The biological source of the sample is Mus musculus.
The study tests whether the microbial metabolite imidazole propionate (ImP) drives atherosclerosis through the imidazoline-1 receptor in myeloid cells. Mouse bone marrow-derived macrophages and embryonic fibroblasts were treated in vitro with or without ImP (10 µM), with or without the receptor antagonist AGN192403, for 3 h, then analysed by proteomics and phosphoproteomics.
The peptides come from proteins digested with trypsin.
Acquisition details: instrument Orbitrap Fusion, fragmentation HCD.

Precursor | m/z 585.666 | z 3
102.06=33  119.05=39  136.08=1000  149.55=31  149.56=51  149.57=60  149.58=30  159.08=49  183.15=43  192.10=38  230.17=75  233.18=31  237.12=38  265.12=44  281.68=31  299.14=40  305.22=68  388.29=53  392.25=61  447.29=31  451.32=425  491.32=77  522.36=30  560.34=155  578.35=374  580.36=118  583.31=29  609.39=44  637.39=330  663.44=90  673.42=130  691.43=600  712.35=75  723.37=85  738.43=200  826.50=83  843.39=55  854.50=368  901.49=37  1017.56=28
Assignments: 102.06 -> imm(E); 136.08 -> imm(Y); 159.08 -> internal TG; 237.12 -> internal YT-CO; 265.12 -> internal YT; 281.68 -> y2-H2O++; 305.22 -> intact tag; 392.25 -> b1; 451.32 -> y1; 491.32 -> b2; 560.34 -> b3-H2O; 578.35 -> b3; 580.36 -> y2; 637.39 -> y3; 663.44 -> a4; 673.42 -> b4-H2O; 691.43 -> b4; 738.43 -> y4; 826.50 -> a5; 854.50 -> b5; 901.49 -> y5; 1017.56 -> b6
Candidates:
* [+304.2071]-SVSLYYTGEK[+304.2071], 0.99
PTMs: a TMTpro tag on the N-terminus and a TMTpro tag on K10
Elemental formula: C68[13C]14H129N13[15N]4O24
Intensity explained: 84%
Backbone bonds with an ion: 9 of 9
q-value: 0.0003
Source protein: Nucleolin (Ncl, P09405)
Position in protein: 460-469
Neutral mass: 1753.976 Da
Residues the ladder does not order: none